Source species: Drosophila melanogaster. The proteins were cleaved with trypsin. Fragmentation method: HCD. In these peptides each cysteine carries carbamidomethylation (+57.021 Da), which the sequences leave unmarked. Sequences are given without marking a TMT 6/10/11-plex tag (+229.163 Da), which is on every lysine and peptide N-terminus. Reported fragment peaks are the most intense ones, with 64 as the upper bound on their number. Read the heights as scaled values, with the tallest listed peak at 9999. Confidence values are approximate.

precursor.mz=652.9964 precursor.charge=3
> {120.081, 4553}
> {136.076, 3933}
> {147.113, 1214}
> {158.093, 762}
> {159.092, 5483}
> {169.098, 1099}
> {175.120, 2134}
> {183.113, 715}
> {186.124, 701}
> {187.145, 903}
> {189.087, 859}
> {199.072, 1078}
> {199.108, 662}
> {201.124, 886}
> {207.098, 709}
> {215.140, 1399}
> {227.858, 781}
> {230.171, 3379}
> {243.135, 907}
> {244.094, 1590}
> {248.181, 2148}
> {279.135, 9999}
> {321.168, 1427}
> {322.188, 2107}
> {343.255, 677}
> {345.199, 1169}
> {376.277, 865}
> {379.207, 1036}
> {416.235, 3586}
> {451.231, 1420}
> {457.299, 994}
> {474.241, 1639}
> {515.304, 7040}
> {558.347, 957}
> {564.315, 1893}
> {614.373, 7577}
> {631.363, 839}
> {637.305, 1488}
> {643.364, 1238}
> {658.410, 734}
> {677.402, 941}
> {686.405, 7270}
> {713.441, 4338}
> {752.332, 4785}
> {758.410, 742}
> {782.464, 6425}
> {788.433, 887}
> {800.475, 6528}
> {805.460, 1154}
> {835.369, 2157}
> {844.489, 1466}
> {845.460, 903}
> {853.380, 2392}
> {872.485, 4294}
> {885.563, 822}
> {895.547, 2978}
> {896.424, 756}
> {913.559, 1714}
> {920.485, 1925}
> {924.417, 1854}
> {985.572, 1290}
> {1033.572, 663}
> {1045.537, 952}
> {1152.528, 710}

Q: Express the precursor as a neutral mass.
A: Mass (neutral) 1955.967 Da, computed as (m/z − 1.00728) × 3.

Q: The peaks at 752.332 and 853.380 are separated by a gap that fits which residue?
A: A residue mass of 101.048, that of threonine (T), matches the observed gap of 101.048.

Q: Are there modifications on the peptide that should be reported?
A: No reportable modification.

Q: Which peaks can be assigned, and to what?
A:
y(1) 175.120
y(2) 322.188
y(3) 451.231
y(4) 564.315
y(5) 677.402
y(6) 805.460
y(7) 920.485
y(8) 1033.572
b(1) 345.199
b(2) 474.241
b(3) 637.305
b(4) 752.332
b(5) 853.380
b(6) 924.417
b(8) 1152.528
y(1)-NH3 158.093
y(6)-NH3 788.433
b(5)-H2O 835.369
a(6) 896.424
immonium F 120.081
immonium Y 136.076
whole tag 230.171

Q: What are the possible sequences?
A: {"DEYDTALDQLLEFR": "99%"}